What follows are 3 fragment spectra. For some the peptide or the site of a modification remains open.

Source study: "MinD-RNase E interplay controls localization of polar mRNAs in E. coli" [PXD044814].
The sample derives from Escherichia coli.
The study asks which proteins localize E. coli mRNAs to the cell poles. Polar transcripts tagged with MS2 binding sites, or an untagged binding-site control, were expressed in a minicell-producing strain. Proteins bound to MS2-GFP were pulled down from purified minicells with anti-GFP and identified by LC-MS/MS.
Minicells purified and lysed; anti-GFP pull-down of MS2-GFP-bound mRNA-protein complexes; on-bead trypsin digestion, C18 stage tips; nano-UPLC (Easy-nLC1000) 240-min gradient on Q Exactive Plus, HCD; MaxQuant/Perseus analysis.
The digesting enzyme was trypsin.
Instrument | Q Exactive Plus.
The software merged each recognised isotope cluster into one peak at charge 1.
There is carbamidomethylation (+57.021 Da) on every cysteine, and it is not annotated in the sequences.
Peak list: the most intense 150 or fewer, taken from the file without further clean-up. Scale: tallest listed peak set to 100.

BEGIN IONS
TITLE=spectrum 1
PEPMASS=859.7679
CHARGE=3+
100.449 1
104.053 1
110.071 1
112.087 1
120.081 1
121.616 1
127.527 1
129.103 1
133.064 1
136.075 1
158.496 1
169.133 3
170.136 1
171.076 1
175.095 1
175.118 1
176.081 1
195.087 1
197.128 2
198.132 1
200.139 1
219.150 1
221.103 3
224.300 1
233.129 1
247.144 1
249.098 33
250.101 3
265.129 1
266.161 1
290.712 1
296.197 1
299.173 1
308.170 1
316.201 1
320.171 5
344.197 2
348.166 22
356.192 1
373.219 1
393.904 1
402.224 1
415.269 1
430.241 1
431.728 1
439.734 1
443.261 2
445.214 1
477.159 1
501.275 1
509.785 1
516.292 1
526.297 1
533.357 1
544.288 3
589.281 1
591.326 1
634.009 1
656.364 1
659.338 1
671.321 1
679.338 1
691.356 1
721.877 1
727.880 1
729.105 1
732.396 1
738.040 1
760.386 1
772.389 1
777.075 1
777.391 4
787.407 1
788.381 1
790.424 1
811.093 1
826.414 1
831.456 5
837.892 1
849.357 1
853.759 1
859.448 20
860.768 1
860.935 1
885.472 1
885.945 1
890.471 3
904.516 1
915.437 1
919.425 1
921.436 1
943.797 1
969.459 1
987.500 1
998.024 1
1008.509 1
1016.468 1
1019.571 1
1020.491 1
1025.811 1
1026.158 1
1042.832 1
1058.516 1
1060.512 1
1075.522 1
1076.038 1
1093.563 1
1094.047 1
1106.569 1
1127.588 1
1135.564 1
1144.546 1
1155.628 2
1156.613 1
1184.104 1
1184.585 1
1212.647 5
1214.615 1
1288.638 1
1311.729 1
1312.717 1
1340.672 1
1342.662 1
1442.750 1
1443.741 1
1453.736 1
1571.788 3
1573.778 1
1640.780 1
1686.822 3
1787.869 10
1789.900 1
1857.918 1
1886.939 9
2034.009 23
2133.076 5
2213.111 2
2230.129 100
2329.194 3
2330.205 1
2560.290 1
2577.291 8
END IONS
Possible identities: {"(pyro)-QHVPVFVTDEMVGHKLGEFAPTR": "high"}
Precursor mass error: -1.0 ppm
Explained intensity: 85%
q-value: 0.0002
Precursor neutral mass: 2576.282 Da
Identified fragments:
104.053	immonium M
110.071	immonium H
112.087	immonium R-NH3
120.081	immonium F
169.133	int VP-CO
170.136	int VP-CO 13C
175.118	y(1)
195.087	int GH
197.128	int VP
198.132	int VP 13C
219.150	int VF-CO
221.103	a(2)
247.144	int VF
249.098	b(2)
250.101	b(2) 13C
266.161	int HK
296.197	int VPV
320.171	a(3)
344.197	int PVF
348.166	b(3)
356.192	y(3)-NH3
373.219	y(3)
445.214	b(4)
501.275	y(9)-NH3++
509.785	y(9)++
516.292	a(5)
544.288	b(5)
591.326	y(5)
656.364	y(12)++
659.338	int PVFVTD
691.356	b(6)
721.877	y(13)++
777.075	y(21)+++
777.391	y(7)
790.424	b(7)
853.759	precursor-H2O+++
890.471	y(8)
1008.509	y(18)-H2O++
1058.516	b(19)-H2O++
1106.569	y(20)-H2O++
1155.628	y(10)
1212.647	y(11)
1442.750	y(13)
1443.741	y(13) 13C
1571.788	y(14)
1686.822	y(15)
1787.869	y(16)
1857.918	b(17)
1886.939	y(17)
2034.009	y(18)
2133.076	y(19)
2213.111	y(20)-NH3
2230.129	y(20)
2329.194	y(21)
2330.205	y(21) 13C
2577.291	precursor

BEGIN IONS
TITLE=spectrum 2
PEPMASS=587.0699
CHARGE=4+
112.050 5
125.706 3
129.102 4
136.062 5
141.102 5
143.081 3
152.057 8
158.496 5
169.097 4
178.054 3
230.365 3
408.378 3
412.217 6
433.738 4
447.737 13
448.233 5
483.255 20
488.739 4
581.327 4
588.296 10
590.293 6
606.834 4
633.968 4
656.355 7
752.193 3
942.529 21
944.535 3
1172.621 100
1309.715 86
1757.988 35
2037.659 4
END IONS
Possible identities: {"APAKESAPAAAAPAAQPALAARSEK": "fairly high"}
Precursor mass error: +0.3 ppm
Explained intensity: 42%
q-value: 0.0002
Precursor neutral mass: 2344.250 Da
Identified fragments:
129.102	y(1)-H2O
141.102	a(2)
143.081	int AA
169.097	b(2)
412.217	b(9)++
447.737	b(10)++
483.255	b(11)++
606.834	y(12)++
942.529	y(9)
1309.715	y(13)

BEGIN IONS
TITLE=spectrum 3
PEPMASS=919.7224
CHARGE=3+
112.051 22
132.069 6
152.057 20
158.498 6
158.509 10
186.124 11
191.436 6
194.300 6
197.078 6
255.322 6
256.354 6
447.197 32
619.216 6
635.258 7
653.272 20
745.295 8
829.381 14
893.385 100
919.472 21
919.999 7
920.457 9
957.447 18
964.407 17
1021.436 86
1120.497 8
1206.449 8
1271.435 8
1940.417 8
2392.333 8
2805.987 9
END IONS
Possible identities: {"NVGSFDNNDENVGSGMVGAPACGDVM(ox)K": "low"}
Precursor neutral mass: 2756.145 Da
Identified fragments:
186.124	a(2)
447.197	y(8)++
829.381	y(8)-CH4SO
893.385	y(8)
964.407	y(9)
1021.436	y(10)
1120.497	y(11)
1206.449	b(11)